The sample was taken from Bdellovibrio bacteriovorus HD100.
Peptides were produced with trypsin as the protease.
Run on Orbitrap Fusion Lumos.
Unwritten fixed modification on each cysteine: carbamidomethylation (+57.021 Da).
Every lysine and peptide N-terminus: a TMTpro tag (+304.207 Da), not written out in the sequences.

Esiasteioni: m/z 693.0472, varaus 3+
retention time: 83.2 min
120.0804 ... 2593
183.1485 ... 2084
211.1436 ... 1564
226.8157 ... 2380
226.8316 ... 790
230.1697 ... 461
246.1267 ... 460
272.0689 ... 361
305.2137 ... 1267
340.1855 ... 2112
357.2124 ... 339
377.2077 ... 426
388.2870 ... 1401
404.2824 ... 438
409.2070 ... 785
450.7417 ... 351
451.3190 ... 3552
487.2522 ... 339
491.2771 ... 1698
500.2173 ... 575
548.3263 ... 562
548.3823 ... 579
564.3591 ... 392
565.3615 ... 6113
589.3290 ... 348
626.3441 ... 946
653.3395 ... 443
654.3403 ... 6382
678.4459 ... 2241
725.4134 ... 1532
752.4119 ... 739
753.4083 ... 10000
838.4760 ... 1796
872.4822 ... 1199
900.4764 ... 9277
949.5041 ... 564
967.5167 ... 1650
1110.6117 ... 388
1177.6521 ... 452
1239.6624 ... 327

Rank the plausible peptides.
GEYVFPIECLNK, 0.99

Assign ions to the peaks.
b4	753.4083
b5	900.4764
b3	654.3403
y2	565.3615
y1	451.3190
F immonium	120.0804
y3	678.4459
PIE internal	340.1855
PI-28 internal	183.1485
y4	838.4760
b2	491.2771
y5	967.5167
PI internal	211.1436
a4	725.4134
tag ion	305.2137
a5	872.4822
a3	626.3441
PIEC internal	500.2173
y5-18	949.5041
y7	1177.6521
b7	1110.6117
y7^2	589.3290
FPIE internal	487.2522
b8	1239.6624

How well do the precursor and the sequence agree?
Calculation gives m/z 693.0476, hence an error of -0.6 ppm.

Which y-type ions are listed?
y1, y2, y3, y4, y5 and y7.